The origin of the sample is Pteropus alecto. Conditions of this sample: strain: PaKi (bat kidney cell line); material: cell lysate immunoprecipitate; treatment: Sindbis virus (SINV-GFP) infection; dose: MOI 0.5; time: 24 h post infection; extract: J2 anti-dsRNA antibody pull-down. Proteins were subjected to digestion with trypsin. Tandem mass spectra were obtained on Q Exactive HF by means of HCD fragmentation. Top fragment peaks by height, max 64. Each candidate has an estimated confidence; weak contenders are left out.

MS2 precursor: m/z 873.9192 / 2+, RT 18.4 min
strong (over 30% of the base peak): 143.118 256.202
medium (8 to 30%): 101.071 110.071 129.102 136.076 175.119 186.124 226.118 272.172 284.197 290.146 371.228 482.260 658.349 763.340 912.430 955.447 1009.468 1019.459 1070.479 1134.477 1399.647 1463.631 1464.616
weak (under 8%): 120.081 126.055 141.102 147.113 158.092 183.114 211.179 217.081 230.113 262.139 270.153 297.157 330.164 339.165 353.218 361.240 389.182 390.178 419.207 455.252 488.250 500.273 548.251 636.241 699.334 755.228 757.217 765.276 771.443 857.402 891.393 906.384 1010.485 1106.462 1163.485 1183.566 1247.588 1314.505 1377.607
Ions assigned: 175.12 y1 +R | 272.17 y2 +P | 419.21 y3 +M[Oxidation] | 548.25 y4 +E | 763.34 y6 +NT | 891.39 y7 +Q | 1019.46 y8 +Q | 1134.48 y9 +D | 1463.63 y12 +SEL | 284.20 b2 +[Carbamidomethyl]-LL | 371.23 b3 +S | 500.27 b4 +E | 158.09 y1-17 | 1070.48 y9-64 | 1183.57 y10-64 | 1399.65 y12-64 | 353.22 b3-18 | 482.26 b4-18 | 143.12 a1 | 256.20 a2 | 217.08 internal SE | 330.16 internal LSE | 101.07 imm. Q
Possible sequences:
  [Carbamidomethyl]-LLSELDQQNTEM[Oxidation]PR [65%]
  something unlisted [35%]
Observed mass: 1745.824 Da